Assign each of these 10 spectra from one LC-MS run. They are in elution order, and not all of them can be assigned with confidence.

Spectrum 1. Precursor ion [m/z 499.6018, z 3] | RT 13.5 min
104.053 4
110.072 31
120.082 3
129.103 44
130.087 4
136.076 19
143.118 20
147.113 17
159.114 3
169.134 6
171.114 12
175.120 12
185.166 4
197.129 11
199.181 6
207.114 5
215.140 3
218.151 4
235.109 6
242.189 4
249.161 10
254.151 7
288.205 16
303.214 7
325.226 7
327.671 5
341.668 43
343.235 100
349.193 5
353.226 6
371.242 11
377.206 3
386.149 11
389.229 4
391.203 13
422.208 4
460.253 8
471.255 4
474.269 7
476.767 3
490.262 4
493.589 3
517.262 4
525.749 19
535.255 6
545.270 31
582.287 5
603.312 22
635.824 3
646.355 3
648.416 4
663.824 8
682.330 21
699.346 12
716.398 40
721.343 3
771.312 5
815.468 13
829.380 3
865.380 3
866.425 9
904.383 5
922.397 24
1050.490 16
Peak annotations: 175.120 is y1, 474.269 is y4, 603.312 is y5, 716.398 is y6, 815.468 is y7, 476.767 is y8^2, 545.270 is b5, 682.330 is b6, 341.668 is b6^2, 391.203 is b7^2, 110.072 is imm(H)
Best hit: RGTTEHVIEEVAR, confident

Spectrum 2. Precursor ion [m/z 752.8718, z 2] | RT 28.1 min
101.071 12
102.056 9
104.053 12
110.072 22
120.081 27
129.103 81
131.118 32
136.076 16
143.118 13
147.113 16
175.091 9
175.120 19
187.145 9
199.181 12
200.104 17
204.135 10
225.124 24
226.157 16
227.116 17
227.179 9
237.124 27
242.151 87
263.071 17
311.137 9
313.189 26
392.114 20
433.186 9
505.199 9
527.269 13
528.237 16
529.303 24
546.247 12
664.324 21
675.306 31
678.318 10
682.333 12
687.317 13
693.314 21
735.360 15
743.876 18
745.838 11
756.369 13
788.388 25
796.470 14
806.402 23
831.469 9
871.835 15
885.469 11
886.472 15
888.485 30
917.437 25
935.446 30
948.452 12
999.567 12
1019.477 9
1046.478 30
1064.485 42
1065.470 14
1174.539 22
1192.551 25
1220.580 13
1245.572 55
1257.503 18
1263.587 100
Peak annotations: 175.120 is y1, 546.247 is y4, 693.314 is y5, 806.402 is y6, 935.446 is y7, 1064.485 is y8, 1192.551 is y9, 1263.587 is y10, 242.151 is b2, 313.189 is b3, 528.237 is y4-H2O, 917.437 is y7-H2O, 1046.478 is y8-H2O, 1174.539 is y9-H2O, 1245.572 is y10-H2O, 687.317 is y11-H2O^2, 225.124 is b2-NH3, 200.104 is int(QA), 101.071 is imm(Q), 102.056 is imm(E), 104.053 is imm(M), 110.072 is imm(H), 120.081 is imm(F)
Best hit: IQAQEELFH[Oxidation]AM[Oxidation]R, leaning

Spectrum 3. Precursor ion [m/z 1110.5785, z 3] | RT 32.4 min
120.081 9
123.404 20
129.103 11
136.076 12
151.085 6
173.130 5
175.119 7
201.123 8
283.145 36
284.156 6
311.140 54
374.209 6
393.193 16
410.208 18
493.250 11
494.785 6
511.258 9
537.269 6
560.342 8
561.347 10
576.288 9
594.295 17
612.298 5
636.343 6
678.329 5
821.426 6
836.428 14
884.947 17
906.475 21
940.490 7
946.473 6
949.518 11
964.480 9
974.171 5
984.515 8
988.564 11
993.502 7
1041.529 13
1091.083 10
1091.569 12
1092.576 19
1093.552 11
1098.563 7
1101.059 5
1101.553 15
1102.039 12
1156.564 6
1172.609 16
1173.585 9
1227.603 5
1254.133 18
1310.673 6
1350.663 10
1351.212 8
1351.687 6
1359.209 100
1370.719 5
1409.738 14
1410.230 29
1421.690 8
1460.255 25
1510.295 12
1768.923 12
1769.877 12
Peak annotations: 175.119 is y1, 393.193 is y3, 678.329 is y6, 993.502 is y9, 1156.564 is y10, 1227.603 is y11, 1421.690 is y13, 836.428 is y15^2, 884.947 is y16^2, 984.515 is y18^2, 1041.529 is y19^2, 1091.083 is y20^2, 1172.609 is y21^2, 1254.133 is y22^2, 1310.673 is y23^2, 1359.209 is y24^2, 1409.738 is y25^2, 1460.255 is y26^2, 311.140 is b2, 410.208 is b3, 511.258 is b4, 612.298 is b5, 940.490 is y17-NH3^2, 1350.663 is y24-NH3^2, 493.250 is b4-H2O, 594.295 is b5-H2O, 283.145 is a2, 173.130 is int(VT-CO), 201.123 is int(VT), 374.209 is int(PIY), 537.269 is int(PIYY), 636.343 is int(PIYYV), 120.081 is imm(F), 136.076 is imm(Y), 1410.230 is y25^2 M+1
Best hit: FYVTTPIYYVNAKPHLGHAYTTIVADSMR at M+1, confident

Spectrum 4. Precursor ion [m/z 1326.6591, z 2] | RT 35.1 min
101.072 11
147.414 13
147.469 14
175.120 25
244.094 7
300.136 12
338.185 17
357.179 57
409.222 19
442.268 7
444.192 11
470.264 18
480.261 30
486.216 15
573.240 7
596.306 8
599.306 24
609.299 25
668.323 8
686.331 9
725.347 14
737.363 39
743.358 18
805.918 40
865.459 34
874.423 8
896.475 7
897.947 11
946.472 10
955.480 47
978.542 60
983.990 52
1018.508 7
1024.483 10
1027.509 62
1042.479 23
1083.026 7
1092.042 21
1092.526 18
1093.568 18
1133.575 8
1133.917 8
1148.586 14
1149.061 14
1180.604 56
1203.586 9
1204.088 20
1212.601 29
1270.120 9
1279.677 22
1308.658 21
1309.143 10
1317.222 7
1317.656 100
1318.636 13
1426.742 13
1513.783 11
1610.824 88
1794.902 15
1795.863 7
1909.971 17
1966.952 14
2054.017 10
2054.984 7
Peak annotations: 175.120 is y1, 338.185 is y2, 409.222 is y3, 480.261 is y4, 609.299 is y5, 737.363 is y6, 865.459 is y7, 978.542 is y8, 1093.568 is y9, 1180.604 is y10, 1279.677 is y11, 1426.742 is y12, 1513.783 is y13, 1610.824 is y14, 805.918 is y14^2, 1909.971 is y16, 955.480 is y16^2, 983.990 is y17^2, 2054.017 is y18, 1027.509 is y18^2, 1212.601 is y21^2, 1270.120 is y22^2, 357.179 is b3, 470.264 is b4, 599.306 is b5, 743.358 is b7, 1042.479 is b9, 1794.902 is y15-H2O, 1795.863 is y15-NH3, 897.947 is y15-H2O^2, 946.472 is y16-H2O^2, 1018.508 is y18-H2O^2, 1083.026 is y19-H2O^2, 1203.586 is y21-H2O^2, 1204.088 is y21-NH3^2, 668.323 is b6-H2O, 725.347 is b7-H2O, 1024.483 is b9-H2O, 1149.061 is b21-H2O^2, 442.268 is a4, 1317.656 is parent-H2O^2, 244.094 is int(DQ), 300.136 is int(PW[Oxidation]), 444.192 is int(SGPW[Oxidation]), 101.072 is imm(Q)
Best hit: LDQLESGPW[Oxidation]PSFVSDIKQEAAYR, leaning; LDQLESGP[Oxidation]WPSFVSDIKQEAAYR, doubtful

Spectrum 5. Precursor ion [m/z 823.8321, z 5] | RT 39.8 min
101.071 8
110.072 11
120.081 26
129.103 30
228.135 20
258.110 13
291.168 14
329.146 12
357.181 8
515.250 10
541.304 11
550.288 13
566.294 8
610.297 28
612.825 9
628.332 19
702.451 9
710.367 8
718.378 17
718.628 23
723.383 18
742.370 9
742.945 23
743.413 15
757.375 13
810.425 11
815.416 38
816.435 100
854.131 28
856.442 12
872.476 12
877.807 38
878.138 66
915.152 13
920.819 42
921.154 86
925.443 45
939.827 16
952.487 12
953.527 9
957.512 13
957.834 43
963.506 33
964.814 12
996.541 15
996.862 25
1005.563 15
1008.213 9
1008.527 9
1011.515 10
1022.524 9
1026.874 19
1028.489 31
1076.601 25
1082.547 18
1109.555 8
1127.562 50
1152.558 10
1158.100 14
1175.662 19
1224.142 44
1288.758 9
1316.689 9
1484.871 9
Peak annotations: 291.168 is y3, 541.304 is y5, 816.435 is y15^2, 1224.142 is y22^2, 854.131 is y23^3, 877.807 is y24^3, 920.819 is y25^3, 963.506 is y26^3, 996.541 is y27^3, 515.250 is b5, 628.332 is b6, 757.375 is b7, 856.442 is b8, 1028.489 is b10, 1127.562 is b11, 742.370 is b14^2, 129.103 is y1-H2O, 1109.555 is b11-H2O, 329.146 is int(QEA), 357.181 is int(VQE), 101.071 is imm(Q), 110.072 is imm(H), 120.081 is imm(F), 878.138 is y24^3 M+1, 921.154 is y25^3 M+1
Best hit: AKEDAIEVDGVVQEALPNAMFRVELQNGHEVLAHISGK at M+1, fairly confident

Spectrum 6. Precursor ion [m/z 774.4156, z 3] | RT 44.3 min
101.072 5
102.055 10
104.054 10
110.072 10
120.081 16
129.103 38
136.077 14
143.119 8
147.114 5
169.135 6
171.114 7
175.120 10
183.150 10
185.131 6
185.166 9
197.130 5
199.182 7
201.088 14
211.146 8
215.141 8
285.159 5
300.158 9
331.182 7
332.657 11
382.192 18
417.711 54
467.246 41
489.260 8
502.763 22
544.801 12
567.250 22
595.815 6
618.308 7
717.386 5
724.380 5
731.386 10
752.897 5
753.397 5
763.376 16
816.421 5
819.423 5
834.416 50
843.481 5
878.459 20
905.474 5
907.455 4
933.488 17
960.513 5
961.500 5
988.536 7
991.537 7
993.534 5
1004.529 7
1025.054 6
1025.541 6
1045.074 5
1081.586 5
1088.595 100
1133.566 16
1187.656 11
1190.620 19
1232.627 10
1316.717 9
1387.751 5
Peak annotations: 175.120 is y1, 489.260 is y4, 618.308 is y5, 731.386 is y6, 878.459 is y7, 991.537 is y8, 1088.595 is y9, 544.801 is y9^2, 1187.656 is y10, 1316.717 is y11, 1387.751 is y12, 567.250 is b6, 332.657 is b7^2, 763.376 is b8, 382.192 is b8^2, 834.416 is b9, 417.711 is b9^2, 933.488 is b10, 467.246 is b10^2, 1004.529 is b11, 502.763 is b11^2, 1133.566 is b12, 1232.627 is b13, 143.119 is int(VA-CO), 169.135 is int(PV-CO), 171.114 is int(VA), 183.150 is int(PL-CO), 197.130 is int(PV), 201.088 is int(AE), 211.146 is int(PL), 300.158 is int(VAE), 102.055 is imm(E), 110.072 is imm(H), 120.081 is imm(F)
Best hit: HAETGAPVAVAEVPLFLEAGWR at M+1, confident

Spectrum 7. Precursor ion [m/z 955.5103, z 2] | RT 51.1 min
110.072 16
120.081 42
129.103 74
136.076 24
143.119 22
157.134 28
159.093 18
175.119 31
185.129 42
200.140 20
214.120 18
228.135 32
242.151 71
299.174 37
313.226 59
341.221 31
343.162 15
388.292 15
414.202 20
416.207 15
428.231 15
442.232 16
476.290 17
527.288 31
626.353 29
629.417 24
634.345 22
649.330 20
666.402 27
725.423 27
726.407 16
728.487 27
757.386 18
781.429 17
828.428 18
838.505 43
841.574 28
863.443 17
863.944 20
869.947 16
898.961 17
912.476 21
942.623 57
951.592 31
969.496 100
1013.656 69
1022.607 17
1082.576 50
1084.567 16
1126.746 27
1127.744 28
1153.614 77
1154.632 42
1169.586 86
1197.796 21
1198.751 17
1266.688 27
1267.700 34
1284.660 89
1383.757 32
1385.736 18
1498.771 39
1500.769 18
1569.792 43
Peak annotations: 388.292 is y3, 666.402 is y5, 781.429 is y6, 912.476 is y7, 969.496 is y8, 1082.576 is y9, 1153.614 is y10, 1284.660 is y11, 1498.771 is y13, 1569.792 is y14, 863.443 is y16^2, 898.961 is y17^2, 185.129 is b2, 242.151 is b3, 341.221 is b4, 527.288 is b6, 626.353 is b7, 757.386 is b8, 828.428 is b9, 129.103 is y1-H2O, 157.134 is a2, 313.226 is a4, 228.135 is int(AGV), 299.174 is int(AGVA), 343.162 is int(GVAD), 120.081 is imm(F), 863.944 is y16^2 M+1
Best hit: IAGVADVMALGMDMFK[Methyl]VK, fairly confident

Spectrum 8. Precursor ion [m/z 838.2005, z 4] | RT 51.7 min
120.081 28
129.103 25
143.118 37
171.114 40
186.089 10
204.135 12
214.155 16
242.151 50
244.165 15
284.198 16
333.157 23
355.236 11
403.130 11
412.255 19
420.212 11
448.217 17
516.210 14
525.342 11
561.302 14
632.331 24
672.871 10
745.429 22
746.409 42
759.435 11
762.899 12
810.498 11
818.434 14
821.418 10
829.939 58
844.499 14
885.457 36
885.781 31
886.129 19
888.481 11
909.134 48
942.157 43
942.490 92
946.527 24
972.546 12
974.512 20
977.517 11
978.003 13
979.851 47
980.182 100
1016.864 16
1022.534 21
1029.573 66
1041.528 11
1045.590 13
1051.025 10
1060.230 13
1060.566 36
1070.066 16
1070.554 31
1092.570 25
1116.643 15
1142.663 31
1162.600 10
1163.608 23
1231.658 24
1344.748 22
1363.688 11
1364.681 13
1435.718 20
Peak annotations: 244.165 is y2, 885.457 is y15^2, 977.517 is y17^2, 1041.528 is y18^2, 1070.066 is y19^2, 1162.600 is y21^2, 818.434 is y22^3, 885.781 is y24^3, 1363.688 is y25^2, 942.490 is y26^3, 980.182 is y27^3, 1060.566 is y29^3, 171.114 is b2, 284.198 is b3, 412.255 is b4, 525.342 is b5, 129.103 is y1-H2O, 143.118 is a2, 355.236 is int(LQL)
Best hit: AVLQLVASN[Deamidated]EGKGQALDDVAEEIENILREPK, doubtful; AVLQLVASNEGKGQALDDVAEEIENILREPK at M+1, doubtful; AVLQLVASNEGKGQ[Deamidated]ALDDVAEEIENILREPK, doubtful; AVLQLVASNEGKGQALDDVAEEIEN[Deamidated]ILREPK, doubtful

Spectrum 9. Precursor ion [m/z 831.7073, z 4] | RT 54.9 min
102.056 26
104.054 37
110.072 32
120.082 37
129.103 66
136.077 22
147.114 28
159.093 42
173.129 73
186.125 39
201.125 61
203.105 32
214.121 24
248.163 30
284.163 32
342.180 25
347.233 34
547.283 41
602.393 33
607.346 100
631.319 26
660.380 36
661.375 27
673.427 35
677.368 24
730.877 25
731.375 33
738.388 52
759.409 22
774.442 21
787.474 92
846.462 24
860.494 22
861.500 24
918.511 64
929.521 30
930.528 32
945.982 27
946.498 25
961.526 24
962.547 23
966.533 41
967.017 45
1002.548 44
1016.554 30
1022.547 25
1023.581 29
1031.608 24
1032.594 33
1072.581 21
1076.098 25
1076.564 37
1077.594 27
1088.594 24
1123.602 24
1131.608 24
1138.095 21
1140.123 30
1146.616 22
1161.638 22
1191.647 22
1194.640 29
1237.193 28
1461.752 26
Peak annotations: 147.114 is y1, 607.346 is y5, 738.388 is y6, 1022.547 is y9, 1123.602 is y10, 1194.640 is y11, 759.409 is y14^2, 966.533 is y18^2, 1088.594 is y20^2, 203.105 is b2, 677.368 is b18^3, 129.103 is y1-H2O, 284.163 is b3-H2O, 1016.554 is b9-H2O, 631.319 is b11-NH3^2, 1461.752 is b13-NH3, 730.877 is b13-H2O^2, 731.375 is b13-NH3^2, 104.054 is imm(M), 110.072 is imm(H), 136.077 is imm(Y)
Best hit: TTVMDKKMVIMLSTLLHSVATGNLMPSYIK at M+1, fairly confident

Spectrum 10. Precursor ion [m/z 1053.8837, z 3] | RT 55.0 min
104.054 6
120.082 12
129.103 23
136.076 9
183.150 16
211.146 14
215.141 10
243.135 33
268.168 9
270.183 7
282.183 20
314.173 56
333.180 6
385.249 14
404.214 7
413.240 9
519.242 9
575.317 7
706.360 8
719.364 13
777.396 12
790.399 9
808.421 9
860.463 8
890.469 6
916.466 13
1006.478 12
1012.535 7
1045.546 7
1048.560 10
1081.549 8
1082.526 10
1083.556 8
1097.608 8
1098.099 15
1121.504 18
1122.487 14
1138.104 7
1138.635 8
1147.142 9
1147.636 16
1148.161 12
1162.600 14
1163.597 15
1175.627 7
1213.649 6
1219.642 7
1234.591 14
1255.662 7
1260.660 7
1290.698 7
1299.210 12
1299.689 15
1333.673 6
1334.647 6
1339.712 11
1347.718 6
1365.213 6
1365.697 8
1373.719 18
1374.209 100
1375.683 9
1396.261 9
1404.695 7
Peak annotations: 333.180 is y3, 575.317 is y6, 706.360 is y7, 777.396 is y8, 890.469 is y9, 1219.642 is y12, 1347.718 is y13, 1081.549 is y20^2, 1138.104 is y21^2, 1374.209 is y25^2, 243.135 is b2, 314.173 is b3, 413.240 is b4, 129.103 is y1-H2O, 1365.697 is y25-NH3^2, 215.141 is a2, 385.249 is a4, 268.168 is int(AVP), 104.054 is imm(M)
Best hit: LEAVPEDMLMEVDKVLQSQ[Deamidated]LIAMGGKEGK, leaning; LEAVPEDMLMEVDKVLQSQLIAMGGKEGK at M+1, doubtful

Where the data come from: Organisms in this study: Nitratidesulfovibrio vulgaris str. Hildenborough and Methanococcus maripaludis S2. Conditions of this sample: material: whole cells; medium: CCMA medium, anaerobic, 37 °C; time: stationary phase. Digestion was done with trypsin. MS instrument: Orbitrap Exploris 480 | fragmentation: HCD.